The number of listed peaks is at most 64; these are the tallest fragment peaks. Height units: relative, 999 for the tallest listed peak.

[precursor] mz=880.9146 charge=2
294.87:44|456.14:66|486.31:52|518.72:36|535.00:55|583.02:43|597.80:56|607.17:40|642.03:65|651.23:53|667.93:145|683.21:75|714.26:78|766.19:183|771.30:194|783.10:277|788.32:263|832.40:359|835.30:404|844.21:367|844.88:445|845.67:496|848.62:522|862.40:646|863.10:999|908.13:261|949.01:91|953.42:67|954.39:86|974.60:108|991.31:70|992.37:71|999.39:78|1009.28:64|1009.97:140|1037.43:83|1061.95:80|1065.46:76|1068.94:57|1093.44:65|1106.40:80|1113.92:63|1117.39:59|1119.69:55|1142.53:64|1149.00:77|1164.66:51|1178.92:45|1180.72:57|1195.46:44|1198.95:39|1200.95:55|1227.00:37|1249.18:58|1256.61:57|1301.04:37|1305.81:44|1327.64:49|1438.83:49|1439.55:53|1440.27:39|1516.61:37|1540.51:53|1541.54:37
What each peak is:
m/z 862.40: y_8-17
m/z 974.60: y_9-18
m/z 992.37: y_9
m/z 953.42: b_8
m/z 1093.44: y_10
m/z 1256.61: y_11
m/z 1439.55: b_12
m/z 1195.46: b_10
Peptide candidates:
- DLFEYTLANQMLTAM: 50%

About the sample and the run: In terms of species, the sample is from Saccharomyces cerevisiae. Sample conditions: material: Rad3-protein A immunoprecipitate (TFIIH) from whole-cell extract; medium: CSM minus leucine; extract: IgG pull-down, TEV elution, trypsin digest. Peptides were produced with trypsin as the protease. Acquired on Orbitrap Eclipse. Fragment masses are of low resolution, good to about 0.5 m/z.